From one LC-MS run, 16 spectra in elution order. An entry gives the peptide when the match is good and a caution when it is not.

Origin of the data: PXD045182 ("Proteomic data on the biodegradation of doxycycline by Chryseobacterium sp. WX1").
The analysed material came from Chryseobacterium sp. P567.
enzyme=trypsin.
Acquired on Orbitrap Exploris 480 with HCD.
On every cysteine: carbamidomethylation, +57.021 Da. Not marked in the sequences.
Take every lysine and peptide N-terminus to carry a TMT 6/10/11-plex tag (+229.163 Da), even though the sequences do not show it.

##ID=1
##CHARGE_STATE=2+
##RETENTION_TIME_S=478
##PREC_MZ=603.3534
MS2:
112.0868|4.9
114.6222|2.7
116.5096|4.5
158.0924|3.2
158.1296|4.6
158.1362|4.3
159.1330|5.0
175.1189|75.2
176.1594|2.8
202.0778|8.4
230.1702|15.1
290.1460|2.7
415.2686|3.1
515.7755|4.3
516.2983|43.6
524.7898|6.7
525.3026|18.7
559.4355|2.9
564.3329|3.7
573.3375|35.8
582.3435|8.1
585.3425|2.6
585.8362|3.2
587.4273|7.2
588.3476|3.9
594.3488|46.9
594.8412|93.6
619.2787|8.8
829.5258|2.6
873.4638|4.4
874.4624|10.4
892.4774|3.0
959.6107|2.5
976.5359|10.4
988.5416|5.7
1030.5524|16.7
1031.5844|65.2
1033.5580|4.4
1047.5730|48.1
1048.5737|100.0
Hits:
  KGGQSDR (fairly confident)
Formula: C44[13C]8H90N14[15N]2O16
Monoisotopic mass: 1204.6930 Da
Explained intensity: 54%
Order not fixed by the main ion series: G2-Q4
Identified fragments: 175.1189 is y1; 290.1460 is y2; 619.2787 is y6; 587.4273 is b1; 829.5258 is b4; 415.2686 is b4^2; 1031.5844 is b6; 516.2983 is b6^2; 158.0924 is y1-NH3; 559.4355 is a1; 594.3488 is p-H2O^2; 594.8412 is p-NH3^2; 112.0868 is imm. R-NH3; 230.1702 is whole tag

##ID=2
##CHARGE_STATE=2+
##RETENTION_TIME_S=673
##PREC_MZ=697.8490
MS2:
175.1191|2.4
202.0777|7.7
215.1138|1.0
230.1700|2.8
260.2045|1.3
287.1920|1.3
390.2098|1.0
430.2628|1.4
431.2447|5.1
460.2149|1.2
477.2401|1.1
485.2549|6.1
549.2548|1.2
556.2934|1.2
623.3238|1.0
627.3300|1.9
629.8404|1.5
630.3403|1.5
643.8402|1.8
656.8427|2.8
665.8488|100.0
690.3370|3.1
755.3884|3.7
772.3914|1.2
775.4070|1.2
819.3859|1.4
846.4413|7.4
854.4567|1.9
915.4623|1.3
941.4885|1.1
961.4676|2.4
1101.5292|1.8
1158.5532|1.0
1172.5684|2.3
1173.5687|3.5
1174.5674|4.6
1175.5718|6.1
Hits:
  GM[+15.9949]DAAQVSGTGR (fairly confident)
Formula: C52[13C]4H96N17[15N]O21S
Monoisotopic mass: 1393.6823 Da
Explained intensity: 74%
Protein match: Dihydrolipoyllysine-residue succinyltransferase component of 2-oxoglutarate dehydrogenase complex (odhB, A0A411DL09)
Order not fixed by the main ion series: A5-Q6, G9-G11
Identified fragments: 175.1191 is y1; 390.2098 is y4; 477.2401 is y5; 775.4070 is y8; 846.4413 is y9; 961.4676 is y10; 287.1920 is b1; 549.2548 is b3; 819.3859 is b6; 215.1138 is y2-NH3; 460.2149 is y5-NH3; 485.2549 is b3-CH4SO; 556.2934 is b4-CH4SO; 627.3300 is b5-CH4SO; 755.3884 is b6-CH4SO; 854.4567 is b7-CH4SO; 941.4885 is b8-CH4SO; 665.8488 is p-CH4SO^2; 230.1700 is whole tag

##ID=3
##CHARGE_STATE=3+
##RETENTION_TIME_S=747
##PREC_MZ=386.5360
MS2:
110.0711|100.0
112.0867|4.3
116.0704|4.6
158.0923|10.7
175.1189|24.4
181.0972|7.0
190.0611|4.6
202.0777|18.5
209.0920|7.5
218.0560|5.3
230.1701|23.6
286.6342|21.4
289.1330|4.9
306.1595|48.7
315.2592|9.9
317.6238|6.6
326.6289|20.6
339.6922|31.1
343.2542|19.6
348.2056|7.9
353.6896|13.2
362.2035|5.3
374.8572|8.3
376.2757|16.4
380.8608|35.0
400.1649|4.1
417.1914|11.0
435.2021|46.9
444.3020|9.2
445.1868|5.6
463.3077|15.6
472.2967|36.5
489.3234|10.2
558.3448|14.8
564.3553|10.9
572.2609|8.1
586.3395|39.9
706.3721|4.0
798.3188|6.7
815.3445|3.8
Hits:
  LENHEMR (confident)
Formula: C45[13C]4H81N14[15N]O15S
Monoisotopic mass: 1156.5862 Da
Explained intensity: 73%
Order not fixed by the main ion series: none
Identified fragments: 175.1189 is y1; 306.1595 is y2; 435.2021 is y3; 572.2609 is y4; 286.6342 is y4^2; 815.3445 is y6; 343.2542 is b1; 472.2967 is b2; 586.3395 is b3; 362.2035 is b4^2; 158.0923 is y1-NH3; 289.1330 is y2-NH3; 417.1914 is y3-H2O; 798.3188 is y6-NH3; 706.3721 is b4-NH3; 353.6896 is b4-NH3^2; 315.2592 is a1; 444.3020 is a2; 558.3448 is a3; 380.8608 is p-NH3^3; 110.0711 is imm. H; 112.0867 is imm. R-NH3; 230.1701 is whole tag

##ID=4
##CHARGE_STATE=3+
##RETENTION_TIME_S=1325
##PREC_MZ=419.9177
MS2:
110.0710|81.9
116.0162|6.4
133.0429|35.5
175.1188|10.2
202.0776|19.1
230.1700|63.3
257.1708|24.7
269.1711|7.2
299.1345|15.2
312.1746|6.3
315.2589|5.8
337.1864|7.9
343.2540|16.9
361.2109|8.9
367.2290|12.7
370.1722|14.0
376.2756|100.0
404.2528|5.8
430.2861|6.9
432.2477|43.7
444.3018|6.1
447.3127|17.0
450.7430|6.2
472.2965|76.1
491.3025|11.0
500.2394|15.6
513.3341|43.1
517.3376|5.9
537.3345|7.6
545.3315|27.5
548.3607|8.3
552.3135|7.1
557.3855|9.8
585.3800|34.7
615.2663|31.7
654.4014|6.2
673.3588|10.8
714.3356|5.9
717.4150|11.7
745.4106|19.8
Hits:
  HLGMVDK (leaning)
Identified fragments: 376.2756 is y1; 491.3025 is y2; 361.2109 is y4^2; 367.2290 is b1; 537.3345 is b3; 269.1711 is b3^2; 110.0710 is imm. H; 230.1700 is whole tag

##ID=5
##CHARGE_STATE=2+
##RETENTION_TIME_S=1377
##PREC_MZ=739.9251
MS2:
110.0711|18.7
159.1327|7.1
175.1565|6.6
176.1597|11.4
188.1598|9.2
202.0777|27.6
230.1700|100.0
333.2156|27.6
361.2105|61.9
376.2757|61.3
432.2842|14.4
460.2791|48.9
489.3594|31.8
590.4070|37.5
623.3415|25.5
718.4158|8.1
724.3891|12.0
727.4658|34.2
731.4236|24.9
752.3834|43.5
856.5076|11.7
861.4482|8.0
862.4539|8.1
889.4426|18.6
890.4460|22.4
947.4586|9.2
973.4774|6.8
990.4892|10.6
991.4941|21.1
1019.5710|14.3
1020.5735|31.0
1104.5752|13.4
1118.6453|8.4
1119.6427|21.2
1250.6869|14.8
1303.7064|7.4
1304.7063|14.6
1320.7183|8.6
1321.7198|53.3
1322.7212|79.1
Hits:
  MVYEHTIK (confident)
Formula: C62[13C]8H113N13[15N]2O17S
Monoisotopic mass: 1477.8369 Da
Explained intensity: 60%
Order not fixed by the main ion series: none
Identified fragments: 376.2757 is y1; 489.3594 is y2; 590.4070 is y3; 727.4658 is y4; 856.5076 is y5; 1019.5710 is y6; 1118.6453 is y7; 361.2105 is b1; 460.2791 is b2; 623.3415 is b3; 752.3834 is b4; 889.4426 is b5; 990.4892 is b6; 333.2156 is a1; 432.2842 is a2; 724.3891 is a4; 861.4482 is a5; 110.0711 is imm. H; 230.1700 is whole tag; 862.4539 is a5 13C

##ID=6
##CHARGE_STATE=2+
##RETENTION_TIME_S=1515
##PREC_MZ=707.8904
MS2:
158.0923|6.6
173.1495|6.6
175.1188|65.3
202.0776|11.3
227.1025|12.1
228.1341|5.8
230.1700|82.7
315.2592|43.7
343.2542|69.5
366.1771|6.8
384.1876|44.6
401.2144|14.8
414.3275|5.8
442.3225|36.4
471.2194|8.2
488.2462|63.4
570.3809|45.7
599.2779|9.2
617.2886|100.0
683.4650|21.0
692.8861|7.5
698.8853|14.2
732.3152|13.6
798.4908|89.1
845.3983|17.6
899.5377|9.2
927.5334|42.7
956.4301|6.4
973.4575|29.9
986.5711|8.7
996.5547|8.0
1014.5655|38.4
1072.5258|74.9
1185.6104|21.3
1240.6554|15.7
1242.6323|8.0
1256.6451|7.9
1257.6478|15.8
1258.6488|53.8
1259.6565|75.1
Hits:
  IVQIDESPER (confident)
Formula: C58[13C]4H104N15[15N]O21
Monoisotopic mass: 1413.7666 Da
Explained intensity: 82%
Order not fixed by the main ion series: P8-E9
Identified fragments: 175.1188 is y1; 401.2144 is y3; 488.2462 is y4; 617.2886 is y5; 732.3152 is y6; 845.3983 is y7; 973.4575 is y8; 1072.5258 is y9; 343.2542 is b1; 442.3225 is b2; 570.3809 is b3; 683.4650 is b4; 798.4908 is b5; 927.5334 is b6; 1014.5655 is b7; 1240.6554 is b9; 158.0923 is y1-NH3; 384.1876 is y3-NH3; 471.2194 is y4-NH3; 599.2779 is y5-H2O; 956.4301 is y8-NH3; 996.5547 is b7-H2O; 315.2592 is a1; 414.3275 is a2; 899.5377 is a6; 986.5711 is a7; 698.8853 is p-H2O^2; 227.1025 is int PE; 228.1341 is int VQ; 230.1700 is whole tag

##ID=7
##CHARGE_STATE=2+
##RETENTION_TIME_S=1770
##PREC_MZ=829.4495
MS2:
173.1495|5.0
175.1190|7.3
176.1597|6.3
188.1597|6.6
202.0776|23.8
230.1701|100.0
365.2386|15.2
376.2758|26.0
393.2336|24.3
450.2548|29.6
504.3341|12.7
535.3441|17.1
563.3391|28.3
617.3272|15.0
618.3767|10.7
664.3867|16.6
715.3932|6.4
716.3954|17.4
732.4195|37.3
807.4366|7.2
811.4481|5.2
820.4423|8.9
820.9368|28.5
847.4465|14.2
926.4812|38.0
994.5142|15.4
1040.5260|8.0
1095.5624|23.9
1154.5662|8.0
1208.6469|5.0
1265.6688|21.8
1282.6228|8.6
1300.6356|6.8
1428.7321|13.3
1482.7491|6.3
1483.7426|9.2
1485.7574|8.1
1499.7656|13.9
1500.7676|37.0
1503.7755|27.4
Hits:
  YGITFDNNQK (confident)
Formula: C69[13C]8H118N16[15N]2O22
Monoisotopic mass: 1656.8877 Da
Explained intensity: 71%
Order not fixed by the main ion series: none
Identified fragments: 376.2758 is y1; 504.3341 is y2; 618.3767 is y3; 732.4195 is y4; 847.4465 is y5; 994.5142 is y6; 1095.5624 is y7; 1208.6469 is y8; 1265.6688 is y9; 393.2336 is b1; 450.2548 is b2; 563.3391 is b3; 664.3867 is b4; 811.4481 is b5; 926.4812 is b6; 1040.5260 is b7; 1154.5662 is b8; 1282.6228 is b9; 715.3932 is y4-NH3; 365.2386 is a1; 535.3441 is a3; 820.4423 is p-H2O^2; 820.9368 is p-NH3^2; 230.1701 is whole tag

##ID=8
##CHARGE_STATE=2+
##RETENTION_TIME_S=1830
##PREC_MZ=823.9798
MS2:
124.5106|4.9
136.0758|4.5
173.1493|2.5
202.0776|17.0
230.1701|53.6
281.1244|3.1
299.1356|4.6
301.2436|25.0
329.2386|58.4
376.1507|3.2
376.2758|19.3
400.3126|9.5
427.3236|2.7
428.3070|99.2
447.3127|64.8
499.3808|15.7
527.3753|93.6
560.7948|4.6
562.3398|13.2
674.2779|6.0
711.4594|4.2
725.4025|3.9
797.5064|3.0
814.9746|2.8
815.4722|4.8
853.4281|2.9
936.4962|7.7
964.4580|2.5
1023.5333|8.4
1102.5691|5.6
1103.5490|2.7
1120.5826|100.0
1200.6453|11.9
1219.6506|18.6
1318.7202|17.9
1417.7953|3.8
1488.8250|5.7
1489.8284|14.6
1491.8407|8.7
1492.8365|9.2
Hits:
  VVVPSNPYDAK (confident)
Formula: C70[13C]8H125N15[15N]2O21
Monoisotopic mass: 1645.9445 Da
Explained intensity: 90%
Order not fixed by the main ion series: N6-P7
Identified fragments: 376.2758 is y1; 447.3127 is y2; 562.3398 is y3; 725.4025 is y4; 936.4962 is y6; 1023.5333 is y7; 1120.5826 is y8; 560.7948 is y8^2; 1219.6506 is y9; 1318.7202 is y10; 329.2386 is b1; 428.3070 is b2; 527.3753 is b3; 711.4594 is b5; 1200.6453 is b9; 1102.5691 is y8-H2O; 1103.5490 is y8-NH3; 301.2436 is a1; 400.3126 is a2; 499.3808 is a3; 814.9746 is p-H2O^2; 815.4722 is p-NH3^2; 281.1244 is int PSN-H2O; 299.1356 is int PSN; 376.1507 is int PYD; 674.2779 is int PSNPYD; 136.0758 is imm. Y; 230.1701 is whole tag

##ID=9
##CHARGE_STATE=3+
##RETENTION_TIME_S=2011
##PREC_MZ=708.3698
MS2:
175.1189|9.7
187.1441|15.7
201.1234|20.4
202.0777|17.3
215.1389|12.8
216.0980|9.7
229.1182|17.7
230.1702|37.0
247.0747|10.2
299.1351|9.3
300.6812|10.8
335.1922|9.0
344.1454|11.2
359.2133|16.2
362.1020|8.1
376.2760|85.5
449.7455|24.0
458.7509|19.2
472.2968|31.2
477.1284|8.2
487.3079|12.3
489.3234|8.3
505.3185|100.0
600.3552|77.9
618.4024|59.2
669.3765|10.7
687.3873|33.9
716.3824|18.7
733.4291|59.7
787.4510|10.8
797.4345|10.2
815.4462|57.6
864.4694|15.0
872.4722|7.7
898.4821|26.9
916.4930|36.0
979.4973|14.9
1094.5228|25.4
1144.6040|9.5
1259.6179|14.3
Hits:
  ELQSQTLDDMDLEK (confident)
Formula: C84[13C]8H153N19[15N]2O33S
Monoisotopic mass: 2122.0869 Da
Explained intensity: 85%
Order not fixed by the main ion series: none
Identified fragments: 376.2760 is y1; 505.3185 is y2; 618.4024 is y3; 733.4291 is y4; 864.4694 is y5; 979.4973 is y6; 1094.5228 is y7; 359.2133 is b1; 472.2968 is b2; 600.3552 is b3; 687.3873 is b4; 815.4462 is b5; 916.4930 is b6; 1144.6040 is b8; 487.3079 is y2-H2O; 669.3765 is b4-H2O; 797.4345 is b5-H2O; 898.4821 is b6-H2O; 787.4510 is a5; 187.1441 is int TL-CO; 201.1234 is int LD-CO; 215.1389 is int TL; 216.0980 is int QS; 229.1182 is int LD; 247.0747 is int DM; 344.1454 is int LDD; 362.1020 is int DDM; 477.1284 is int DDMD; 230.1702 is whole tag

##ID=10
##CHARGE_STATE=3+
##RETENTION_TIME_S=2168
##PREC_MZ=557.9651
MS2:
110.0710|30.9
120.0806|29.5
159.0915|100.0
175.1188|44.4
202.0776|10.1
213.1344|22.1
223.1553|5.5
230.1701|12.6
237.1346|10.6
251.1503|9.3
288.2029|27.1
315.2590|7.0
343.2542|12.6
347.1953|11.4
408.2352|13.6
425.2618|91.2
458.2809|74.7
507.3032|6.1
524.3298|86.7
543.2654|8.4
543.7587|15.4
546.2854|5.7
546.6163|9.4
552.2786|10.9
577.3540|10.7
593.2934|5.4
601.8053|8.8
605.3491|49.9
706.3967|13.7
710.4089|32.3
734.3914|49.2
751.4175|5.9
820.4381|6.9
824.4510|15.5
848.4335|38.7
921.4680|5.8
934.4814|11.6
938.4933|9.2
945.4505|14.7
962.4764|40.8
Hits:
  IDFENNWVHLR (confident)
Formula: C74[13C]4H115N20[15N]O20
Monoisotopic mass: 1670.8732 Da
Explained intensity: 92%
Order not fixed by the main ion series: none
Identified fragments: 175.1188 is y1; 288.2029 is y2; 425.2618 is y3; 213.1344 is y3^2; 524.3298 is y4; 710.4089 is y5; 824.4510 is y6; 938.4933 is y7; 343.2542 is b1; 458.2809 is b2; 605.3491 is b3; 734.3914 is b4; 848.4335 is b5; 962.4764 is b6; 408.2352 is y3-NH3; 507.3032 is y4-NH3; 347.1953 is y5-NH3^2; 921.4680 is y7-NH3; 945.4505 is b6-NH3; 315.2590 is a1; 577.3540 is a3; 706.3967 is a4; 820.4381 is a5; 934.4814 is a6; 223.1553 is int HL-CO; 237.1346 is int VH; 251.1503 is int HL; 110.0710 is imm. H; 120.0806 is imm. F; 159.0915 is imm. W; 230.1701 is whole tag

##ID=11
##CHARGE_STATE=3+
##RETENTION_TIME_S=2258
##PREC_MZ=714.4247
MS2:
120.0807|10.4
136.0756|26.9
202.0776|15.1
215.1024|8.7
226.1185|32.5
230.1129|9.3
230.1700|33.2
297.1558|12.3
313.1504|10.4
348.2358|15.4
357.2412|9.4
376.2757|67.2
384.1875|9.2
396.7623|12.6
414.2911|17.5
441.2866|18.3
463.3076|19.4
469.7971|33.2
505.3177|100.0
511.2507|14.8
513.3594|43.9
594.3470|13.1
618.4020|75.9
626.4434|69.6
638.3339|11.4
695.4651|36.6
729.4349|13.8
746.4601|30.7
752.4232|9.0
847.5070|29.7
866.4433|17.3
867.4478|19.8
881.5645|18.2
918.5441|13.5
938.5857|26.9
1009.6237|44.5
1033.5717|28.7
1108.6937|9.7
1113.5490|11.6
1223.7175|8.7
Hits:
  IAVISPAGAVDATQLEK (confident)
Formula: C90[13C]8H167N21[15N]2O29
Monoisotopic mass: 2140.2509 Da
Explained intensity: 75%
Protein match: LD-carboxypeptidase (EU348_19180, A0A411DS46)
Order not fixed by the main ion series: I1-A2, S5-A7
Identified fragments: 376.2757 is y1; 505.3177 is y2; 618.4020 is y3; 746.4601 is y4; 847.5070 is y5; 918.5441 is y6; 1033.5717 is y7; 414.2911 is b2; 513.3594 is b3; 626.4434 is b4; 881.5645 is b7; 938.5857 is b8; 1009.6237 is b9; 1108.6937 is b10; 1223.7175 is b11; 729.4349 is y4-NH3; 695.4651 is b5-H2O; 215.1024 is int VD; 226.1185 is int PAG; 230.1129 is int TQ; 297.1558 is int PAGA; 313.1504 is int SPAG; 511.2507 is int PAGAVD; 230.1700 is whole tag

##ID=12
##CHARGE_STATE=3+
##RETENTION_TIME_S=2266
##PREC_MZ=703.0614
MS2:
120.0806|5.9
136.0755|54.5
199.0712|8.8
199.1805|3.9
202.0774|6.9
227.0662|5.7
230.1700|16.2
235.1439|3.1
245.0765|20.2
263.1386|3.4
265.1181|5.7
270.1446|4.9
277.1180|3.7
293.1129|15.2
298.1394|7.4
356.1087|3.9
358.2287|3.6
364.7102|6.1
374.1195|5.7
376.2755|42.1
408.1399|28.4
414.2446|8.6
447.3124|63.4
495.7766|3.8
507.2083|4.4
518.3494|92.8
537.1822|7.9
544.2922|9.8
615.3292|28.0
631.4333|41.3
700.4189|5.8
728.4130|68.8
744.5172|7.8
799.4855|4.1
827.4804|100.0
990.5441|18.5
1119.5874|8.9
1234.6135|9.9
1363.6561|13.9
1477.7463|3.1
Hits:
  QGEALVYEDELIAAK (confident)
Formula: C89[13C]8H157N19[15N]2O30
Monoisotopic mass: 2106.1614 Da
Explained intensity: 92%
Protein match: Glucose-1-phosphate thymidylyltransferase (EU348_01515, A0A411DTS6)
Order not fixed by the main ion series: G2-E3
Identified fragments: 376.2755 is y1; 447.3124 is y2; 518.3494 is y3; 631.4333 is y4; 744.5172 is y5; 358.2287 is b1; 544.2922 is b3; 615.3292 is b4; 728.4130 is b5; 827.4804 is b6; 990.5441 is b7; 1119.5874 is b8; 1234.6135 is b9; 1363.6561 is b10; 700.4189 is a5; 799.4855 is a6; 227.0662 is int ED-H2O; 235.1439 is int VY-CO; 245.0765 is int ED; 263.1386 is int VY; 265.1181 is int YE-CO; 293.1129 is int YE; 356.1087 is int EDE-H2O; 374.1195 is int EDE; 408.1399 is int YED; 507.2083 is int VYED; 537.1822 is int YEDE; 136.0755 is imm. Y; 230.1700 is whole tag

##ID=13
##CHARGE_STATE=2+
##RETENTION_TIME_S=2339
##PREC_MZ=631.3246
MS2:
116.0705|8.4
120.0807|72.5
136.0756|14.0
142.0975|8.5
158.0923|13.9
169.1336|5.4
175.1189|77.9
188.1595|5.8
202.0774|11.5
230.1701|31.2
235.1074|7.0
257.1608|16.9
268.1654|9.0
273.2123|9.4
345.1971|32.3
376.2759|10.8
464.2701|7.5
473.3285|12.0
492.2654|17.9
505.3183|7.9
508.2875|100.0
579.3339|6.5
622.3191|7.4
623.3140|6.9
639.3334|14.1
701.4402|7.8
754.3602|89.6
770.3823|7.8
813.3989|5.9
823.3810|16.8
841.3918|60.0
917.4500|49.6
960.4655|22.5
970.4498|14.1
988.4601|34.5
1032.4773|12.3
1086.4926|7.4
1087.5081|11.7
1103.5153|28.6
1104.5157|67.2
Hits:
  DFFDSFVR (confident)
Formula: C57[13C]4H85N12[15N]O16
Monoisotopic mass: 1260.6342 Da
Explained intensity: 74%
Order not fixed by the main ion series: none
Identified fragments: 175.1189 is y1; 508.2875 is y4; 623.3140 is y5; 770.3823 is y6; 917.4500 is y7; 345.1971 is b1; 492.2654 is b2; 639.3334 is b3; 754.3602 is b4; 841.3918 is b5; 988.4601 is b6; 158.0923 is y1-NH3; 257.1608 is y2-NH3; 823.3810 is b5-H2O; 970.4498 is b6-H2O; 464.2701 is a2; 813.3989 is a5; 960.4655 is a6; 622.3191 is p-H2O^2; 235.1074 is int SF; 120.0807 is imm. F; 230.1701 is whole tag

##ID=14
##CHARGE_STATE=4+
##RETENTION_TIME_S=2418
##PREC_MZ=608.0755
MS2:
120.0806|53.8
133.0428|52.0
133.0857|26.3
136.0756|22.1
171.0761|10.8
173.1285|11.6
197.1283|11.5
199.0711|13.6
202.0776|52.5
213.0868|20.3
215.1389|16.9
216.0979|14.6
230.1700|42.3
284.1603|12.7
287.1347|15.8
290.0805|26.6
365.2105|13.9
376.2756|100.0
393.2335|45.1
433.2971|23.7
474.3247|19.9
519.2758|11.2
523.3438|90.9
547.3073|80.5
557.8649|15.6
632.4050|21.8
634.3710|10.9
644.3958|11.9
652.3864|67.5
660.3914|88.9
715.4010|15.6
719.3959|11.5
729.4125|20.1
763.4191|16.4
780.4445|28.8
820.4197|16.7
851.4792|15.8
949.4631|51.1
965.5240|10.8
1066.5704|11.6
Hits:
  YPGICEITSITNAQEFK (confident)
Formula: C103[13C]8H175N23[15N]2O33S
Monoisotopic mass: 2428.2714 Da
Explained intensity: 74%
Order not fixed by the main ion series: P2-G3, I7-I10
Identified fragments: 376.2756 is y1; 523.3438 is y2; 652.3864 is y3; 780.4445 is y4; 851.4792 is y5; 965.5240 is y6; 1066.5704 is y7; 393.2335 is b1; 547.3073 is b3; 660.3914 is b4; 820.4197 is b5; 949.4631 is b6; 634.3710 is y3-H2O; 763.4191 is y4-NH3; 197.1283 is int IT-H2O; 215.1389 is int IT; 216.0979 is int TN; 287.1347 is int TNA; 290.0805 is int CE; 120.0806 is imm. F; 133.0428 is imm. C(cam); 136.0756 is imm. Y; 230.1700 is whole tag

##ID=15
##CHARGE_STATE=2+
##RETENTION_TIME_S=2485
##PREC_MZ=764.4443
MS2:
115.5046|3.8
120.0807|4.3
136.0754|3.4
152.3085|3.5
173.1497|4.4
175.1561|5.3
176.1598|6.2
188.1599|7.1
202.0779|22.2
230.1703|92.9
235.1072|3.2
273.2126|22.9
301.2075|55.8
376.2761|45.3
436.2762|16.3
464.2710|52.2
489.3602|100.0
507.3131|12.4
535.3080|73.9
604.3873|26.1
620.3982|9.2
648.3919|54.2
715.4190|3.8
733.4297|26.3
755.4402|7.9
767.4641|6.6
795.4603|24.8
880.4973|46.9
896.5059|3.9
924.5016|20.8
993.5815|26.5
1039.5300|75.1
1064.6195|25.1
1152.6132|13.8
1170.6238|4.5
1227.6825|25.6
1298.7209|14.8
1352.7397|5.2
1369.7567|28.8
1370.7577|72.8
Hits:
  AYALFEDLK (confident)
Formula: C67[13C]8H116N12[15N]2O19
Monoisotopic mass: 1526.8750 Da
Explained intensity: 83%
Order not fixed by the main ion series: none
Identified fragments: 376.2761 is y1; 489.3602 is y2; 604.3873 is y3; 733.4297 is y4; 880.4973 is y5; 993.5815 is y6; 1064.6195 is y7; 1227.6825 is y8; 301.2075 is b1; 464.2710 is b2; 535.3080 is b3; 648.3919 is b4; 795.4603 is b5; 924.5016 is b6; 1039.5300 is b7; 1152.6132 is b8; 715.4190 is y4-H2O; 273.2126 is a1; 436.2762 is a2; 507.3131 is a3; 620.3982 is a4; 767.4641 is a5; 896.5059 is a6; 755.4402 is p-H2O^2; 235.1072 is int YA; 120.0807 is imm. F; 136.0754 is imm. Y; 230.1703 is whole tag

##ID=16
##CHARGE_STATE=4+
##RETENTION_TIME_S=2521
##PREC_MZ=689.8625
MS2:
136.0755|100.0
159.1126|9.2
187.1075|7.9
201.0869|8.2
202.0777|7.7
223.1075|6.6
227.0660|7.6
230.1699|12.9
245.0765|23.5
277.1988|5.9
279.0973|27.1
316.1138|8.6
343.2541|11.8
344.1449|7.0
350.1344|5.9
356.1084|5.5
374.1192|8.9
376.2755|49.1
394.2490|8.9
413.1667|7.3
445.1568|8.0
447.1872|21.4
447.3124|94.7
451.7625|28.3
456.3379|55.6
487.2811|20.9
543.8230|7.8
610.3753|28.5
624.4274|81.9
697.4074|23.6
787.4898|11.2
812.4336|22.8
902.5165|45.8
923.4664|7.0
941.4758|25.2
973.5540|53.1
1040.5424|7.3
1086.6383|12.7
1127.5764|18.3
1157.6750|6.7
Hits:
  ILPAYDALAEDEVSVEDSYAK (confident)
Formula: C118[13C]8H196N24[15N]2O42
Monoisotopic mass: 2755.4210 Da
Explained intensity: 90%
Protein match: PKD domain-containing protein (EU348_11675, A0A411DN53)
Order not fixed by the main ion series: P3-A4, E10-V13
Identified fragments: 376.2755 is y1; 447.3124 is y2; 610.3753 is y3; 697.4074 is y4; 812.4336 is y5; 941.4758 is y6; 1040.5424 is y7; 1127.5764 is y8; 343.2541 is b1; 456.3379 is b2; 624.4274 is b4; 787.4898 is b5; 902.5165 is b6; 973.5540 is b7; 1086.6383 is b8; 1157.6750 is b9; 923.4664 is y6-H2O; 159.1126 is int VS-CO; 187.1075 is int VS; 201.0869 is int AE; 227.0660 is int ED-H2O; 245.0765 is int ED; 279.0973 is int YD; 316.1138 is int AED; 344.1449 is int DEV; 350.1344 is int AYD; 356.1084 is int EDE-H2O; 374.1192 is int EDE; 445.1568 is int AEDE; 447.1872 is int PAYD; 136.0755 is imm. Y; 230.1699 is whole tag